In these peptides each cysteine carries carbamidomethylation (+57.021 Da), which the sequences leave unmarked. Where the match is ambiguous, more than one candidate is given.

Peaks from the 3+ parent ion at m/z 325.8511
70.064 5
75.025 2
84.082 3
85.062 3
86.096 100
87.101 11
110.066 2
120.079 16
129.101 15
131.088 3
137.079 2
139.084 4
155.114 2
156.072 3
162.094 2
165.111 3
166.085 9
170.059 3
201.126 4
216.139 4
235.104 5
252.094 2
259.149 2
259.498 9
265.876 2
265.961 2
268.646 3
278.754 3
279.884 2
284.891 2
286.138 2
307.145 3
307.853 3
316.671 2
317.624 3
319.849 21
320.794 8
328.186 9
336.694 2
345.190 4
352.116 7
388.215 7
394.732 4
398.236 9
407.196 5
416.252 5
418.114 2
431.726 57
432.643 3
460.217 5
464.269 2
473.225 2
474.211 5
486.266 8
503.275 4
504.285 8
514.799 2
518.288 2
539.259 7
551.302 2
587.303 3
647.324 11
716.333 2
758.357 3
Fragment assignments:
| m/z | ion |
|---|---|
| 518.288 | y4 |
| 647.324 | y5 |
| 388.215 | y6^2 |
| 431.726 | y7^2 |
| 201.126 | b2 |
| 165.111 | b3^2 |
| 587.303 | b5 |
| 129.101 | y1-H2O |
| 319.849 | precursor-H2O^3 |
| 84.082 | imm K-NH3 |
| 86.096 | imm L/I |
| 87.101 | imm L/I isotope |
What it could be: {"LSKEEIEK": "high"}
Modifications: none | Chemical formula: C42H74N10O16 | Theoretical neutral mass: 974.5284 Da | Mass error: +3.1 ppm | Intensity explained: 53% | Bond coverage: 5 of 7 | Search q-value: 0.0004 | Source protein: Heat shock 70 kDa protein 4 (L484_026327, W9R5Z5) | Residues the ladder does not order: I6-K8

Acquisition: The sample was prepared from Morus alba. Protein digestion was performed with trypsin. MS instrument: 6550 iFunnel Q-TOF LC/MS | fragmentation: CID.